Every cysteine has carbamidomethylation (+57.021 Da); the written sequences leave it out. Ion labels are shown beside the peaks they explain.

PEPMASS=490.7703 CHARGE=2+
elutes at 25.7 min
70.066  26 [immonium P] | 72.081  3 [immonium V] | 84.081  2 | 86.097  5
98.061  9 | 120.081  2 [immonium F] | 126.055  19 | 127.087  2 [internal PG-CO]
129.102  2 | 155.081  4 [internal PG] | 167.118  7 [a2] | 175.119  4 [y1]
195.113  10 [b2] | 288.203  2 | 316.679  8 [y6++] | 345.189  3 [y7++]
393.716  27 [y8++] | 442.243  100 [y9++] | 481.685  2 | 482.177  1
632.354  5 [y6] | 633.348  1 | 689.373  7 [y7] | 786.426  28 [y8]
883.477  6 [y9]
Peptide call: PPPGPGFGVR
Chance of being right: 99%
PTMs: none
Calculated mass: 979.5240 Da
Share of listed intensity explained: 85%
Bond coverage: 5 of 9
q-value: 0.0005
Organism: Psylliodes chrysocephalus
Observed mass: 979.526 Da
Peptide ends: one end was not made by the enzyme

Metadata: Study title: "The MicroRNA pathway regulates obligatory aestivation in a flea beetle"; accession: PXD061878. The sample was taken from Psylliodes chrysocephalus. Sample details: material: whole body, adult females (pool of 4). Cleavage enzyme: trypsin. The mass spectrometer used was Q Exactive, with HCD as the fragmentation method.